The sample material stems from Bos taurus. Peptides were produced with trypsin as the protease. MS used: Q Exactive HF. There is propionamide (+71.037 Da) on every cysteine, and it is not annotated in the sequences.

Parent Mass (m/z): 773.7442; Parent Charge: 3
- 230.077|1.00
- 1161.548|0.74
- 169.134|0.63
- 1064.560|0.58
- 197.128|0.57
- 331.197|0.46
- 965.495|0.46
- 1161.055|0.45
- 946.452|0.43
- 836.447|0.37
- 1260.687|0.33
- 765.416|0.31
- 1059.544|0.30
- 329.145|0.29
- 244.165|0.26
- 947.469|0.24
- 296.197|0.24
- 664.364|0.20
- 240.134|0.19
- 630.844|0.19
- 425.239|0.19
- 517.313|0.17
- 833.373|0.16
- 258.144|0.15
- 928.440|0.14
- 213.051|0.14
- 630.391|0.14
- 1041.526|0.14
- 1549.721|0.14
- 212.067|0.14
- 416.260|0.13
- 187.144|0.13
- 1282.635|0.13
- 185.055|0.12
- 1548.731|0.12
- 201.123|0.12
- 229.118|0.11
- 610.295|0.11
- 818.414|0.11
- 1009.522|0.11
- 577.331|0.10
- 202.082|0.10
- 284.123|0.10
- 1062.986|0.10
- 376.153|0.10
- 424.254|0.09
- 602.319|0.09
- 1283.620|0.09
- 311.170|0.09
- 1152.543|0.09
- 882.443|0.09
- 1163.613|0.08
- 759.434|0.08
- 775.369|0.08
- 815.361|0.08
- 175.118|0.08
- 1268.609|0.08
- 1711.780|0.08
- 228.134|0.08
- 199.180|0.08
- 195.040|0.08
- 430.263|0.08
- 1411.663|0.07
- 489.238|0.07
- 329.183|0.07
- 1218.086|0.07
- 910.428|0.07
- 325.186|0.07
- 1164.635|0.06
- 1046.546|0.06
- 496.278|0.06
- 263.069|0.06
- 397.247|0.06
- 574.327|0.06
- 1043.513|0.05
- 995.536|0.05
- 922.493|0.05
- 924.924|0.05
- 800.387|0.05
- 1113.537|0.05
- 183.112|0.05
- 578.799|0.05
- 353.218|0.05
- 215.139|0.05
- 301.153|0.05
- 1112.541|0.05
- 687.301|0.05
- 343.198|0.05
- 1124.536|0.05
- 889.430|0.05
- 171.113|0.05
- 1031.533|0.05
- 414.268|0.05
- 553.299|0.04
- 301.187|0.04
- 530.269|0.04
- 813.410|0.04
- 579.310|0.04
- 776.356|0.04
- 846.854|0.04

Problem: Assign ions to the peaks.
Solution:
199.180,a2
244.165,y2
296.197,int. PVV
331.197,y3
376.153,int. IDM[Oxidation]
425.239,b4-CH4SO
430.263,y4
489.238,b4
496.278,int. PVVEA
574.327,a5
577.331,y5
602.319,b5
630.844,y12²⁺
664.364,y6
765.416,y7
800.387,b7-H2O
836.447,y8
889.430,b8
928.440,b9-H2O
946.452,b9
947.469,y9-H2O
965.495,y9
995.536,b10-CH4SO
1041.526,b10-H2O
1046.546,y10-H2O
1059.544,b10
1064.560,y10
1163.613,y11
1260.687,y12

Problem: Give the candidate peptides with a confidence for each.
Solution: LIDM[Oxidation]LSEAGLPVVEATSFVSPK
Estimated probability: 0.99
Other candidates: none
Further peaks fit a co-eluting peptide: DNVAGVTLPVFEHYHEGTDSYELTGLAR (4+, m/z 773.38): y1 175.118, b2 230.077, b3 329.145, y4 416.260, y6 630.391, y7 759.434, y8 922.493, y13 1411.663, y14 1548.731, y15 1711.780